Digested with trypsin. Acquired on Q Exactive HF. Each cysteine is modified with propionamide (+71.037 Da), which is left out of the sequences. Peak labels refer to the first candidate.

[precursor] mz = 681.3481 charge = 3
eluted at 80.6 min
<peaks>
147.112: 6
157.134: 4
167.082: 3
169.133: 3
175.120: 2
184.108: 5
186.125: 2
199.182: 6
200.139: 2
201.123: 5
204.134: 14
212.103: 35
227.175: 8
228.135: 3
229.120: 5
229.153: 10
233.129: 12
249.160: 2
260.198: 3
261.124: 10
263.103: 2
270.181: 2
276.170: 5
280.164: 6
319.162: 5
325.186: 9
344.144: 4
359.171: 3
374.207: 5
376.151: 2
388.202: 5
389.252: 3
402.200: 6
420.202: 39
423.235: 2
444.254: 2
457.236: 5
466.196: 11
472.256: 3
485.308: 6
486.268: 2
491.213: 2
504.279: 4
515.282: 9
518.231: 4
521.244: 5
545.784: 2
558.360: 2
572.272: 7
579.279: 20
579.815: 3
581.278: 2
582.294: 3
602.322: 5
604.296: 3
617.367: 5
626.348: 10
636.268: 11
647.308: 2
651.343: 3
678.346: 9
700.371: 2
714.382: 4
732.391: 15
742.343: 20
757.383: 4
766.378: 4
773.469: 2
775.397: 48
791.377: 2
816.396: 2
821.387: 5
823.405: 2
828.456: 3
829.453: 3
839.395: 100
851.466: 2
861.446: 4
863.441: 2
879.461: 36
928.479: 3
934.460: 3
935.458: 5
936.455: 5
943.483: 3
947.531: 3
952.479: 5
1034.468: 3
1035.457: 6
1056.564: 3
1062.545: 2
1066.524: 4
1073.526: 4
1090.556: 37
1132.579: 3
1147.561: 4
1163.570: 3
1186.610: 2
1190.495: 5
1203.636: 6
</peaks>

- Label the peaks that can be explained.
  147.112  y1
184.108  internal PN-CO
186.125  b3-H2O 2+
200.139  internal NL-CO
201.123  internal LD-CO
204.134  y2
212.103  internal PN
228.135  internal NL
229.120  internal LD
233.129  internal PY-CO
261.124  internal PY
263.103  internal DF
276.170  b2
319.162  y3
325.186  internal PNL
344.144  internal DLD
359.171  internal FPN
374.207  internal LPY
376.151  internal LM(+15.99)D
388.202  y7-CH4SO 2+
389.252  b3
402.200  y4-CH4SO
420.202  y7 2+
466.196  y4
472.256  internal FPNL
486.268  b4-H2O
491.213  internal DLDF
504.279  b4
515.282  y5-CH4SO
521.244  internal PYLM(+15.99)
545.784  b9 2+
579.279  y5
582.294  y10 2+
602.322  b10 2+
617.367  b5
636.268  internal PYLM(+15.99)D
647.308  y11-NH3 2+
678.346  y6-CH4SO
714.382  b6-H2O
732.391  b6
742.343  y6
775.397  y7-CH4SO
821.387  y7-H2O
839.395  y7
851.466  a7
861.446  b7-H2O
879.461  b7
934.460  y8-H2O
935.458  y8-NH3
952.479  y8
1066.524  y9
1073.526  b9-NH3
1090.556  b9
1163.570  y10
1186.610  b10-NH3
1203.636  b10

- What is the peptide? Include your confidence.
  1. FKLDLDFPNLPYLM(+15.99)DGK, probability 99%

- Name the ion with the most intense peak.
  m/z 839.395 corresponds to y7, i.e. the last 7 residues (PYLMDGK), charge 1+.

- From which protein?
  Glutathione S-transferase (GSTM3, Q2KIV8), residues 55 to 71.

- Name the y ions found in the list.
  y1, y2, y3, y4, y5, y6, y7, y8, y9 and y10.